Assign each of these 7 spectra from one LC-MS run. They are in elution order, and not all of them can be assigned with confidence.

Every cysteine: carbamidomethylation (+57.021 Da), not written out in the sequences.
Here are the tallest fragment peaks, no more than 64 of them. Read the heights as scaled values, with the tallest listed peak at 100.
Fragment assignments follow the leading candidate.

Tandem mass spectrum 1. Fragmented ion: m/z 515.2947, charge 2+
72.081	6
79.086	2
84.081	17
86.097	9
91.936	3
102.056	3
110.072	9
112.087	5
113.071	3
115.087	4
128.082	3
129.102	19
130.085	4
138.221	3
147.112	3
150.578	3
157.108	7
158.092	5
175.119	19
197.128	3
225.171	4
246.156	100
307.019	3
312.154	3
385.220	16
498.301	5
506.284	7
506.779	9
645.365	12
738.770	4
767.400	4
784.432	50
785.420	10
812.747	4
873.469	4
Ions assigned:
y_1 +R 175.119
y_2 +A 246.156
y_6 645.365
y_8 +ID 873.469
b_3 +RID 385.220
b_7 784.432
y_1-H2O 157.108
y_1-NH3 158.092
b_7-NH3 767.400
precursor-H2O²⁺ 506.284
precursor-NH3²⁺ 506.779
Imm-V 72.081
Imm-K-NH3 84.081
Imm-L/I 86.097
Imm-R-NH3 112.087
ID: RIDGVKDAR - likely, 70%; or anything else - unlikely, 30%

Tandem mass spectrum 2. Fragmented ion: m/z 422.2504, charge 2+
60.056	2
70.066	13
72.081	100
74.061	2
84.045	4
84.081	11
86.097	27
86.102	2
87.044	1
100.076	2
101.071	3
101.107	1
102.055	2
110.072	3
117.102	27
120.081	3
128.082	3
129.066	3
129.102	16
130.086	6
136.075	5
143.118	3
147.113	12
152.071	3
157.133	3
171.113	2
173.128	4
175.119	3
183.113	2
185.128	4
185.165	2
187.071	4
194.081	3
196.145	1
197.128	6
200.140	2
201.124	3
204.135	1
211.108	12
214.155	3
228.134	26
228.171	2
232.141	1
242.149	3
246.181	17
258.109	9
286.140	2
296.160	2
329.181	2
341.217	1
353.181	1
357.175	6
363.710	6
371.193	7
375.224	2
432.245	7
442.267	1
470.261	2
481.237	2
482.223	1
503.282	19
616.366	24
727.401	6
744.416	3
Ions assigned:
y_1 +K 147.113
y_2 +V 246.181
y_3 +E 375.224
y_4 +G 432.245
y_5 +A 503.282
y_6 +I 616.366
b_2 +VQ 228.134
b_3 +I 341.217
y_1-H2O 129.102
y_1-NH3 130.086
y_2-H2O 228.171
y_7-NH3 727.401
y_7-H2O²⁺ 363.710
b_2-NH3 211.108
a_2 200.140
AG internal 129.066
IA-CO internal 157.133
IA internal 185.128
GE internal 187.071
QI-CO internal 214.155
QI internal 242.149
AGE internal 258.109
GEV internal 286.140
AGEV internal 357.175
IAGE internal 371.193
Imm-V 72.081
Imm-E-H2O 84.045
Imm-K-NH3 84.081
Imm-L/I 86.097
Imm-Q 101.071
Imm-K 101.107
Imm-E 102.055
ID: VQIAGEVK - confident, 99%
Molecular formula: C37H66N10O12; Calculated monoisotopic mass: 842.4862 Da; Precursor error: +0.1 ppm; Intensity explained: 76%; Protein's organism: Pseudoramibacter alactolyticus; Order not fixed by the main ion series: V1-Q2

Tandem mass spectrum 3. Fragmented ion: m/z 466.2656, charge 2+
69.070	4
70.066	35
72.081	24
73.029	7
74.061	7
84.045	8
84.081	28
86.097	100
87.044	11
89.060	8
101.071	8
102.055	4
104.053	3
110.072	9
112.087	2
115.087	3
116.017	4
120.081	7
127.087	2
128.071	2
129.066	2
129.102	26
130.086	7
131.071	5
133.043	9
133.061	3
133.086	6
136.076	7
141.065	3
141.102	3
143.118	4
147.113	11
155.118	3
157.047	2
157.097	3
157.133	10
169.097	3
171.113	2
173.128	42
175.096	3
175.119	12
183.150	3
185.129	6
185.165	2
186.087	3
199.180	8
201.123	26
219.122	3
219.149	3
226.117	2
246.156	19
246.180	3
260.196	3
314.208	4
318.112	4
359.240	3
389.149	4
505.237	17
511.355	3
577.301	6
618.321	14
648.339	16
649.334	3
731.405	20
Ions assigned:
y_1 +R 175.119
y_2 +A 246.156
y_5 +GSD 505.237
y_6 +I 618.321
y_7 +L 731.405
b_2 +TV 201.123
b_3 +L 314.208
a_1 74.061
a_2 173.128
IG-CO internal 143.118
IG internal 171.113
Imm-V 72.081
Imm-L/I 86.097
Imm-R-NH3 112.087
ID: TVLIGSDAR - possible, 60%; or anything else - possible, 40%

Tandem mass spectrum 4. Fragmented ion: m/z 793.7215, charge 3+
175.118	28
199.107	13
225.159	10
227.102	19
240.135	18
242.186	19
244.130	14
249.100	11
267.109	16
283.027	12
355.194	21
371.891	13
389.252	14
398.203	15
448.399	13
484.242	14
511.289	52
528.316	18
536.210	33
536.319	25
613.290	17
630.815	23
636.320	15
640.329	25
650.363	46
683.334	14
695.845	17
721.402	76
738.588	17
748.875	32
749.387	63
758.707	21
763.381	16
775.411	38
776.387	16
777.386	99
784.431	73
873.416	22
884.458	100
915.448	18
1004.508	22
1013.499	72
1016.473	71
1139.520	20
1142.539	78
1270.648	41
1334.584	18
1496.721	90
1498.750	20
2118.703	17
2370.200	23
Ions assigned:
y_1 +R 175.118
y_3 +TI 389.252
y_4 +F 536.319
y_5 +N 650.363
y_6 +A 721.402
y_7 +Y 884.458
y_8 +E 1013.499
y_9 +E 1142.539
y_10 +K 1270.648
y_12 +PE 1496.721
y_12²⁺ 748.875
y_14-NH3²⁺ 873.416
PEKE internal 484.242
ID: LK[+42.0106]DAM[+15.9949]EHPEKEEYANFTIR - likely, 70%; or LKDAM[+15.9949]EHPEK[+42.0106]EEYANFTIR - unlikely, 10%; or [+42.0106]-LKDAM[+15.9949]EHPEKEEYANFTIR - unlikely, 10%
The fragments leave the site open.
Protein's organism: Pseudoramibacter alactolyticus

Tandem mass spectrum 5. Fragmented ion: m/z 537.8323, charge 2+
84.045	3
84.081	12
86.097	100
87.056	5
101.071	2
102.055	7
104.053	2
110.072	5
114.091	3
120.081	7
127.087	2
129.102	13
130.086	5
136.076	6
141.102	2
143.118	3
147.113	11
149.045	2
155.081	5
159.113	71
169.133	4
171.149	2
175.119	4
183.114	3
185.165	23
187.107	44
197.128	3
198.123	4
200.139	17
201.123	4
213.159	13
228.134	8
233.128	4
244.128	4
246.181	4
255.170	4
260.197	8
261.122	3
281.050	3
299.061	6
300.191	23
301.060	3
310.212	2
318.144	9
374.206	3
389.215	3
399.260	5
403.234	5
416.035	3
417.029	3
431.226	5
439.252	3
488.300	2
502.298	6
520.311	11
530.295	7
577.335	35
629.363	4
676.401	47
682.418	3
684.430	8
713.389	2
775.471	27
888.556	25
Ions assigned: none made
ID: no confident match

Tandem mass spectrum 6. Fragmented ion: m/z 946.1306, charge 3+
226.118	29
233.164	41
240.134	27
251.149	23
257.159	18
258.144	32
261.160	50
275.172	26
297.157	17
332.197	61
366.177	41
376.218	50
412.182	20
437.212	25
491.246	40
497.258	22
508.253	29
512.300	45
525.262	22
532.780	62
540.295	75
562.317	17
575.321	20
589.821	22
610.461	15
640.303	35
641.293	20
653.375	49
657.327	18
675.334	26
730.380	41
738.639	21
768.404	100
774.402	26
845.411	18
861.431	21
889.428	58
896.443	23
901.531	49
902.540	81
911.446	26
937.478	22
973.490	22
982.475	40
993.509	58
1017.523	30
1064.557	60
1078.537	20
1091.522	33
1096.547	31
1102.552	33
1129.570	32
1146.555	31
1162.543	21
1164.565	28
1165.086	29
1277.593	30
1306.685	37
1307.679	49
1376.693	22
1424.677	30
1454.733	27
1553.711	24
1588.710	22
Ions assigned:
y_2 +QK 275.172
y_3 +T 376.218
y_4 +D 491.246
b_2 +LF 261.160
b_3 +A 332.197
b_5 +AH 540.295
b_6 +L 653.375
b_7 +D 768.404
b_9 +PQ 993.509
b_9²⁺ 497.258
b_10 +A 1064.557
b_10²⁺ 532.780
b_12 +LE 1306.685
y_2-H2O 257.159
y_2-NH3 258.144
b_20-H2O²⁺ 1164.565
a_2 233.164
a_5 512.300
PQA internal 297.157
HLD internal 366.177
DPQA internal 412.182
AHLD internal 437.212
b_12 iso1 1307.679
ID: LFAAHLDPQALEFM[+15.9949]EK[+42.0106]DVTMDTQK - likely, 70%; or LFAAHLDPQALEFMEK[+42.0106]DVTM[+15.9949]DTQK - unlikely, 20%
The fragments leave the site open.
Protein's organism: Pseudoramibacter alactolyticus

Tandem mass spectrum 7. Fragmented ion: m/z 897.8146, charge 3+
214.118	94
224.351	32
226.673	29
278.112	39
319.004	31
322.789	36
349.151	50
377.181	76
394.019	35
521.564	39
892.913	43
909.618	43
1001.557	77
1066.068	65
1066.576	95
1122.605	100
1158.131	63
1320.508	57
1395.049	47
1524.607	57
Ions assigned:
y_18²⁺ 1001.557
y_19²⁺ +E 1066.068
y_20²⁺ +L 1122.605
y_21²⁺ +A 1158.131
b_2 +VN 214.118
b_3 +Y 377.181
NY internal 278.112
NYA internal 349.151
y_19²⁺ iso1 1066.576
ID: VNYALEGSIFVAGAAIQWLRDELR - possible, 60%; or anything else - possible, 40%

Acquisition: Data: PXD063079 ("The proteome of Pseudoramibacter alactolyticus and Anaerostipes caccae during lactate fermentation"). The study's record names Anaerostipes caccae and Pseudoramibacter alactolyticus. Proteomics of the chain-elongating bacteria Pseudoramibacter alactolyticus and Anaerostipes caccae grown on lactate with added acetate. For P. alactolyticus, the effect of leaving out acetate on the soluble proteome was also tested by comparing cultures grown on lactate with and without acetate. Mid-exponential cell pellets lysed by bead beating in deoxycholate/B-PER, TCA precipitation, reduction/alkylation, trypsin digestion, C18 tip cleanup; label-free nanoLC-MS/MS on Q Exactive, C18, positive mode, Top10 DDA. Experimental condition: material: cells; time: mid-exponential phase. Peptides were generated by digestion with trypsin. Acquisition: HCD on Q Exactive.